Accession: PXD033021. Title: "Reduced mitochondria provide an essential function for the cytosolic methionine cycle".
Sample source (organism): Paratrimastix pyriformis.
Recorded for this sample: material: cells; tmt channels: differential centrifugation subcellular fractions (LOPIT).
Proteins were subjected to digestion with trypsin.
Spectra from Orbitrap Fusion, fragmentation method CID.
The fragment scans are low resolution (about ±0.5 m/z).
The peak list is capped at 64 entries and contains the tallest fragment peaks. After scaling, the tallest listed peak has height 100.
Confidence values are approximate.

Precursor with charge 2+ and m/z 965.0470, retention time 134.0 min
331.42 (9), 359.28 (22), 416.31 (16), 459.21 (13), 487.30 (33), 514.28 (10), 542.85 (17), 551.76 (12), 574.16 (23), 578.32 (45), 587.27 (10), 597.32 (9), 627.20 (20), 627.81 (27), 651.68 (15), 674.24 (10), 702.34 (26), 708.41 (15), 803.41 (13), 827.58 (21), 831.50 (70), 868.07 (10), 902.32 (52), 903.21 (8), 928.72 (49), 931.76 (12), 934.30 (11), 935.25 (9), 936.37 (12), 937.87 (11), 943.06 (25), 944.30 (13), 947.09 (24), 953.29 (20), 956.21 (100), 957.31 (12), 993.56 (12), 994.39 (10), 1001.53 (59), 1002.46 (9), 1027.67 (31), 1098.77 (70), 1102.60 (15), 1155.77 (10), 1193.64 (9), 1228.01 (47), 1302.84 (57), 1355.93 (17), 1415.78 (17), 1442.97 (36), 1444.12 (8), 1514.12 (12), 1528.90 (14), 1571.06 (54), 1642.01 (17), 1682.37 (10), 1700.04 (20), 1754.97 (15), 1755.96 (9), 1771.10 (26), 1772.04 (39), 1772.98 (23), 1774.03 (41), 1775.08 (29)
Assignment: (tmt)-EGASQEAVTAELLLLR
Chance of being right: 0.99
Modifications: a TMT 6/10/11-plex tag on the N-terminus | Formula: C81[13C]4H146N21[15N]O28 | Monoisotopic mass: 1928.0781 Da | Precursor error: +0.7 ppm | Cleavages seen: 14 of 15 | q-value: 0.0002 | Taxon: Paratrimastix pyriformis | Order not shown by the fragments: A10-E11
Interpreted peaks:
331.42 9 a1
359.28 22 b1
416.31 16 b2
459.21 13 a3
487.30 33 b3
514.28 10 y4 or y9^2
542.85 17 ?
551.76 12 ?
574.16 23 b4
578.32 45 ?
587.27 10 ?
597.32 9 ?
627.20 20 ?
627.81 27 ?
651.68 15 ?
674.24 10 ?
702.34 26 b5
708.41 15 ?
803.41 13 a6
827.58 21 y7
831.50 70 b6
868.07 10 ?
902.32 52 b7
903.21 8 b7+i
928.72 49 y8
931.76 12 ?
934.30 11 ?
935.25 9 ?
936.37 12 ?
937.87 11 ?
943.06 25 ?
944.30 13 ?
947.09 24 ?
953.29 20 ?
956.21 100 p-H2O^2
957.31 12 ?
993.56 12 ?
994.39 10 ?
1001.53 59 b8
1002.46 9 b8+i
1027.67 31 y9
1098.77 70 y10
1102.60 15 b9
1155.77 10 b10-H2O
1193.64 9 ?
1228.01 47 y11
1302.84 57 b11
1355.93 17 y12
1415.78 17 b12
1442.97 36 y13
1444.12 8 y13+i
1514.12 12 y14
1528.90 14 b13
1571.06 54 y15
1642.01 17 b14
1682.37 10 ?
1700.04 20 ?
1754.97 15 b15
1755.96 9 b15+i
1771.10 26 ?
1772.04 39 ?
1772.98 23 ?
1774.03 41 ?
1775.08 29 ?